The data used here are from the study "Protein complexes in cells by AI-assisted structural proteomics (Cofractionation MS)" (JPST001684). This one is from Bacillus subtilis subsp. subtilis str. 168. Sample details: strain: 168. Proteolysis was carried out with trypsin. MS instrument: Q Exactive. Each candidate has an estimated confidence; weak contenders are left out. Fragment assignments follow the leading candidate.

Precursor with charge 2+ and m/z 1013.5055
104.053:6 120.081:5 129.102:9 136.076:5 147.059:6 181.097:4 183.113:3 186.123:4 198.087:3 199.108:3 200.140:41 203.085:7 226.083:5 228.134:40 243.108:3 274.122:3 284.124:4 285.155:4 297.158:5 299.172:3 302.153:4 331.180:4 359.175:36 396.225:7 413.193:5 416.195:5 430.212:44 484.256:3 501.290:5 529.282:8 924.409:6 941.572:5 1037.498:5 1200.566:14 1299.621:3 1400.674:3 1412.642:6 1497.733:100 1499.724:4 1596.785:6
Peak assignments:
924.409,y9
1037.498,y10 +L
1200.566,y11 +Y
1299.621,y12 +V
1400.674,y13 +T
1497.733,y14 +P
1596.785,y15 +V
228.134,b2 +NI
359.175,b3 +M
430.212,b4 +A
529.282,b5 +V
200.140,a2
331.180,a3
181.097,internal PT-H2O
199.108,internal PT
203.085,internal MA
285.155,internal LNG
302.153,internal MAV
104.053,immonium M
120.081,immonium F
136.076,immonium Y
Proposed peptides: {"NIMAVPTVYLNGE[Methyl]SFGSGR": "more likely than not"}
Precursor neutral mass: 2024.996 Da